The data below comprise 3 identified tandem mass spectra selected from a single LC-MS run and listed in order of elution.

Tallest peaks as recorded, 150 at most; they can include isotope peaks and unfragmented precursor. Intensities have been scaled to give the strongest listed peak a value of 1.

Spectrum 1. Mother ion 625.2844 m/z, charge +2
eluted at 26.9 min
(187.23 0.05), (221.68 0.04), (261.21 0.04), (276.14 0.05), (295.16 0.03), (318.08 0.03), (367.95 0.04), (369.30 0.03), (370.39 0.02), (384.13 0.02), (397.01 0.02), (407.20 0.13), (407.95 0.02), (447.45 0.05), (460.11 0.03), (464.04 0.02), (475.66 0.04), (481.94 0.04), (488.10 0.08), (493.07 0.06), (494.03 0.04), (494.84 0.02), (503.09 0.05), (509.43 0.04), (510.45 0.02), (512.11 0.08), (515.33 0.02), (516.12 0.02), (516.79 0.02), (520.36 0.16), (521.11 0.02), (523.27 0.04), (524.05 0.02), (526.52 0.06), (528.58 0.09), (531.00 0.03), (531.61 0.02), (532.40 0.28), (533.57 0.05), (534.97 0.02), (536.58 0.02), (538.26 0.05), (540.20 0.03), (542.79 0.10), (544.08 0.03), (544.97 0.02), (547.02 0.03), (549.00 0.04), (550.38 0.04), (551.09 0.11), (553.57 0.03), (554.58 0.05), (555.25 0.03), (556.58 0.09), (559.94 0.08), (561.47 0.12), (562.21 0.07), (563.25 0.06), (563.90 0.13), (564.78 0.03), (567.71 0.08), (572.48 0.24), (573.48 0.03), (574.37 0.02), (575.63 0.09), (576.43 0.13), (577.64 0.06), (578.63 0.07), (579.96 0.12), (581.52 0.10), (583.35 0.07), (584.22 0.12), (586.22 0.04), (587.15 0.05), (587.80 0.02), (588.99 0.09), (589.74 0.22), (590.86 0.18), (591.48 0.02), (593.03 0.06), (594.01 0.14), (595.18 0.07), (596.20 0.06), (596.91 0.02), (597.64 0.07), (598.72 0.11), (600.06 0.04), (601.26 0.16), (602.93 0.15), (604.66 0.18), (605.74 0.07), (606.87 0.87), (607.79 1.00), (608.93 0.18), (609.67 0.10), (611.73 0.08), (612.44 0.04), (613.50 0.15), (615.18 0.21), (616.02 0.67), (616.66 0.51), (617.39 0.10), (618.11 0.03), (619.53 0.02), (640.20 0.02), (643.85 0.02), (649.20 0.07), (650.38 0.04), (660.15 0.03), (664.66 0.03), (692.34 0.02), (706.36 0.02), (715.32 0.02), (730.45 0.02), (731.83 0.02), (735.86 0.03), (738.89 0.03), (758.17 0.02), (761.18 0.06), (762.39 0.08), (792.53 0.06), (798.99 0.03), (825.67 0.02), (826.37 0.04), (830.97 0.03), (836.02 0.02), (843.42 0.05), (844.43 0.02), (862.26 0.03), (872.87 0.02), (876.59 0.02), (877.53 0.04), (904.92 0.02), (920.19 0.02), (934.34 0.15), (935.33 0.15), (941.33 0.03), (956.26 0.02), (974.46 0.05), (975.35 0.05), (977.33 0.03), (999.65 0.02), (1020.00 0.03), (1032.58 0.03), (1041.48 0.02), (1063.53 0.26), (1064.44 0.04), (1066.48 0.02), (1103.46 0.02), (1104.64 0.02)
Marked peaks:
- 276.14: y2 +EK
- 407.20: y3 +M
- 520.36: y4 +L
- 762.39: y6 +IE
- 877.53: y7 +D
- 934.34: y8 +G
- 1063.53: y9 +E
- 532.40: y9++
- 488.10: b5
- 601.26: b6 +I
- 843.42: b8 +EL
- 974.46: b9 +M
- 584.22: b6-NH3
- 826.37: b8-NH3
- 616.02: precursor-H2O++
- 844.43: b8 M+1
- 1064.44: y9 M+1
Ranking:
1) GQ(+0.98)EGDIELMEK 98%

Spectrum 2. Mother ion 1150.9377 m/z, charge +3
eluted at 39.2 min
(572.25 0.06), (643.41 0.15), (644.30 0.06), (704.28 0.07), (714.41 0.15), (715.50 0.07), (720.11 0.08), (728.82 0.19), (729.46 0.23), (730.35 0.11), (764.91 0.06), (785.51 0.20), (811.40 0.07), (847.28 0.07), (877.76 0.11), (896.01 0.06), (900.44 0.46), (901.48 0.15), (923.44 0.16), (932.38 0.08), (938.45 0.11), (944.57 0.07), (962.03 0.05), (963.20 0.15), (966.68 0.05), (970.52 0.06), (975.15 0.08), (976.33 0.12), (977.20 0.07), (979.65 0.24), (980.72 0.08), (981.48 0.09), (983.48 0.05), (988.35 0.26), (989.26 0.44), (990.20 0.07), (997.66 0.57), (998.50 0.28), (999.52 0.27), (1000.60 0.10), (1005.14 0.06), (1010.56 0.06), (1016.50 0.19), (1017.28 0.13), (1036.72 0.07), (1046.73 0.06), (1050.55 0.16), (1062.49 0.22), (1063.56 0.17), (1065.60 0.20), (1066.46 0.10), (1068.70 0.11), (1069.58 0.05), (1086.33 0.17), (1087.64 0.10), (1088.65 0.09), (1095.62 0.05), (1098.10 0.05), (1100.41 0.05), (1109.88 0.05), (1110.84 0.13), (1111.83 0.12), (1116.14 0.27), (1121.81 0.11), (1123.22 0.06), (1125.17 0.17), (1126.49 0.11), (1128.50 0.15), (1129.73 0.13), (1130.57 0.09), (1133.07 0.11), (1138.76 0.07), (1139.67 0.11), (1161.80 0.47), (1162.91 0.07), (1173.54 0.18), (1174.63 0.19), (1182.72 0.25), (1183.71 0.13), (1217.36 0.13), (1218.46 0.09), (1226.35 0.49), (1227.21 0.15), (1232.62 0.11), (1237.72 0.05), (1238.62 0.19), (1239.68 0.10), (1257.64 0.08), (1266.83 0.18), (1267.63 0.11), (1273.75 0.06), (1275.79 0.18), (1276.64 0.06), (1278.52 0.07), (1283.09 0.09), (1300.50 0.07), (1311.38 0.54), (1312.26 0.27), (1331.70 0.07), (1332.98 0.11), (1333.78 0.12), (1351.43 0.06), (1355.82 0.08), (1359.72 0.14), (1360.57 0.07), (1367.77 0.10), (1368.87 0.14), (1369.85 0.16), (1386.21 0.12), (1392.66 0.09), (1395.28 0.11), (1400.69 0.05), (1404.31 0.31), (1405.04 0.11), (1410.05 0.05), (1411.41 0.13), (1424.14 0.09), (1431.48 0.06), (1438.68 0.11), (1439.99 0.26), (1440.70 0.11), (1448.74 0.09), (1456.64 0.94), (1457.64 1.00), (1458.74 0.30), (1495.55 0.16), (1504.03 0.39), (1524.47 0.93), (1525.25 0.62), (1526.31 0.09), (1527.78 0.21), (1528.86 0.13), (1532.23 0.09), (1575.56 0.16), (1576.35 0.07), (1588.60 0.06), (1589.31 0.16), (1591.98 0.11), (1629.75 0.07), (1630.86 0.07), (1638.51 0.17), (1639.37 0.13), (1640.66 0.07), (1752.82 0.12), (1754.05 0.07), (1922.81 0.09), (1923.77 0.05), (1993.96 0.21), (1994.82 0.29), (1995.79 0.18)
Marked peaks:
- 572.25: y5
- 643.41: y6 +A
- 714.41: y7 +A
- 785.51: y8 +A
- 900.44: y9 +D
- 1173.54: y12 +SSV
- 1456.64: y14 +PW
- 728.82: y14++
- 1527.78: y15 +A
- 1161.80: y22++
- 1283.09: y24++ +IE
- 1311.38: y25++ +G
- 1367.77: y26++ +L
- 1411.41: y27++ +S
- 1524.47: y29++ +PE
- 1128.50: b11
- 1438.68: b14 +PGR
- 962.03: b18++
- 1993.96: b19 +A
- 997.66: b19++
- 1182.72: b22++ +PWS
- 1275.79: b24++ +SV
- 1368.87: b26++ +DA
- 1404.31: b27++ +A
- 1439.99: b28++ +A
- 1504.03: b29++ +Q
- 1532.23: b30++ +G
- 1589.31: b31++ +I
- 1638.51: b32++ +V
- 1752.82: y17-NH3
- 1273.75: y24-H2O++
- 811.40: b8-H2O
- 1395.28: b27-H2O++
- 981.48: b10-H2O or y10-H2O
- 999.52: y10 or b10
- 1226.35: y23++ or b23++
- 644.30: y6 M+1
- 715.50: y7 M+1
- 901.48: y9 M+1
- 1457.64: y14 M+1
- 1528.86: y15 M+1
- 1994.82: b19 M+1
Ranking:
1) STLTPESLGIEPGRLEELAPWSSVDAAAQGIVR at M+1 99%

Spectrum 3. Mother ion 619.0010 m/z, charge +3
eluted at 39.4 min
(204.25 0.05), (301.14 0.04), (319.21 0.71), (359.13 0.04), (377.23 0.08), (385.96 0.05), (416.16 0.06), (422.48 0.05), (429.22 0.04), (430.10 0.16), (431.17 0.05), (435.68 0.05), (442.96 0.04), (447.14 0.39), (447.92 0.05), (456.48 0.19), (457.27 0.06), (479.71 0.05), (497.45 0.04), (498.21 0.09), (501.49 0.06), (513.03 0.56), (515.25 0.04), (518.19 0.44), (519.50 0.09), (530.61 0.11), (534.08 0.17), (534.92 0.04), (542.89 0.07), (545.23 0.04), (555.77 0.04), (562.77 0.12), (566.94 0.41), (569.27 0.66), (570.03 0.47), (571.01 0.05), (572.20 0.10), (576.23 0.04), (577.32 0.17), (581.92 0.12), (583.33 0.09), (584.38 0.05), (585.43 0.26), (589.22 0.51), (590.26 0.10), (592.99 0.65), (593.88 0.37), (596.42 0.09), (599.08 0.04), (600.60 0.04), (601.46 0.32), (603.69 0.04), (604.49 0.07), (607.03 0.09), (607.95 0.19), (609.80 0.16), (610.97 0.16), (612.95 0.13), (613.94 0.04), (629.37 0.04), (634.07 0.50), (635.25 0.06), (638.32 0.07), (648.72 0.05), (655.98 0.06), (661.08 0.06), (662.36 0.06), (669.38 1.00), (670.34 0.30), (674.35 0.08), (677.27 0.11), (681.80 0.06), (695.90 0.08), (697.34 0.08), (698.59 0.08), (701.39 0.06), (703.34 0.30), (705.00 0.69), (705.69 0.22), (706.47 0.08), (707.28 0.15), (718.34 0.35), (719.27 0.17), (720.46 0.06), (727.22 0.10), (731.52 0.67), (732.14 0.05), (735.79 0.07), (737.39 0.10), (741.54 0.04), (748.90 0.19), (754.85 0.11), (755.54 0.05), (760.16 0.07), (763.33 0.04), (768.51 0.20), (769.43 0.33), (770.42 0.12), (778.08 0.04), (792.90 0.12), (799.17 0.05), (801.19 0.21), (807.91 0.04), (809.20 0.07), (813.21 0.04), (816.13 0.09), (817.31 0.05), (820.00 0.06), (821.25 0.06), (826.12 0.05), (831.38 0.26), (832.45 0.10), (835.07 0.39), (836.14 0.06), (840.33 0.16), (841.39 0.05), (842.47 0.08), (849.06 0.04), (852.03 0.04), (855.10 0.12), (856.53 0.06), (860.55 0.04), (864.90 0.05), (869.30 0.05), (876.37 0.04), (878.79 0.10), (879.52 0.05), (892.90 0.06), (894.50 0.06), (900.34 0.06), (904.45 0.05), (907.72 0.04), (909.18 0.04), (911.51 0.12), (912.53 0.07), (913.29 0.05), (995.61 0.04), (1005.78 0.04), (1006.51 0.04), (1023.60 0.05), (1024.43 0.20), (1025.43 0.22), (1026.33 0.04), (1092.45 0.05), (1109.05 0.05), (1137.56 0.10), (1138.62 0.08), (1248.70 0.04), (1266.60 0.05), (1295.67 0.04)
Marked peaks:
- 319.21: y3 +N(+0.98)GK
- 447.14: y4 +Q
- 518.19: y5 +A
- 589.22: y6 +A
- 718.34: y7 +E
- 831.38: y8 +I
- 705.69: y14++
- 748.90: y15++ +S
- 835.07: y17++ +GD
- 878.79: y18++ +S
- 359.13: b4
- 840.33: b9
- 911.51: b10 +A
- 456.48: b10++
- 1024.43: b11 +L
- 513.03: b11++
- 1137.56: b12 +I
- 569.27: b12++
- 1266.60: b13 +E
- 634.07: b13++
- 669.38: b14++ +A
- 705.00: b15++ +A
- 855.10: b18++ +QN(+0.98)G
- 301.14: y3-H2O
- 572.20: y6-NH3
- 638.32: b7-H2O
- 612.95: precursor-H2O+++
- 590.26: y6 M+1
- 719.27: y7 M+1
- 832.45: y8 M+1
- 841.39: b9 M+1
- 912.53: b10 M+1
- 1138.62: b12 M+1
Ranking:
1) VSGDSPIIAALIEAAQN(+0.98)GK 98%

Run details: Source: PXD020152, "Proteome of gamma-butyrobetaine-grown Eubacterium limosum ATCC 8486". The sample under study is from Eubacterium limosum. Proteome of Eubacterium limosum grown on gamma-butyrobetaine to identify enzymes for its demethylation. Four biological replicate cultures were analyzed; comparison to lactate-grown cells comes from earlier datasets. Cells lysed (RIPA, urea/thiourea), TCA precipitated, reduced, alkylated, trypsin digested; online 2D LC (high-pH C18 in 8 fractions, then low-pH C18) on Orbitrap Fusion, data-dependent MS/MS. Conditions of this sample: strain: ATCC 8486; genome: CP019962.1; material: cells; treatment: gamma-butyrobetaine as growth substrate; dose: 50 mM; medium: defined anaerobic low salt medium. The proteins had been digested by trypsin. The data come from Orbitrap Fusion. Fragments were measured at unit resolution, so match them within 0.5 m/z.